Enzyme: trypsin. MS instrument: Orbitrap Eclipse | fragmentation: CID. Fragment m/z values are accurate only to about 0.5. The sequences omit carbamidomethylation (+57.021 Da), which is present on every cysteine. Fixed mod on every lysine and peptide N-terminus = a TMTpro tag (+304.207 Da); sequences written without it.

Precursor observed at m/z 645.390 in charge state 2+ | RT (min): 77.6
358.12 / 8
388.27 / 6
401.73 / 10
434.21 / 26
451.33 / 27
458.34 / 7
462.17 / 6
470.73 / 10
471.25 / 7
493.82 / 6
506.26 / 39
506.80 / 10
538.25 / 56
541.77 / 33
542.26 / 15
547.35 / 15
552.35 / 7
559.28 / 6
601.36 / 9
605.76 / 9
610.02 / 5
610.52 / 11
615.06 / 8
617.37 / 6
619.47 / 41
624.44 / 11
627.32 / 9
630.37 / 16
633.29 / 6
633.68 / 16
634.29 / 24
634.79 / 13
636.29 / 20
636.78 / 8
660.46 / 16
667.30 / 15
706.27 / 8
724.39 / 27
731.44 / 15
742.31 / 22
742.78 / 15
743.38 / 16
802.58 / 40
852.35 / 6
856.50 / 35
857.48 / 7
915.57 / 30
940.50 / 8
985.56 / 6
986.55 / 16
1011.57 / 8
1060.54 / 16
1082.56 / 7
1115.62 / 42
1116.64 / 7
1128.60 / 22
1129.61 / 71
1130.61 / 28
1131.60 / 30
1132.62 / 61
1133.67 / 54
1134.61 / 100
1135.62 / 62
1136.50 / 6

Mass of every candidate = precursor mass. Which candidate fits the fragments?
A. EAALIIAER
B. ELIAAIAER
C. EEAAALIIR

Chosen: B (ELIAAIAER). b and y ions matched to peaks: 8 for A, 12 for B and 5 for C.

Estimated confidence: near certain
Assigned peaks: 1115.62: b8, 802.58: b5, 856.50: y8, 915.57: b6, 434.21: b1, 636.29: precursor-H2O++, 743.38: y7, 660.46: b3, 630.37: y6, 986.55: b7, 547.35: b2, 731.44: b4, 542.26: y5-NH3, 358.12: y3-NH3, 1116.64: b8 isotope, 857.48: y8 isotope, 471.25: y4-NH3, 559.28: y5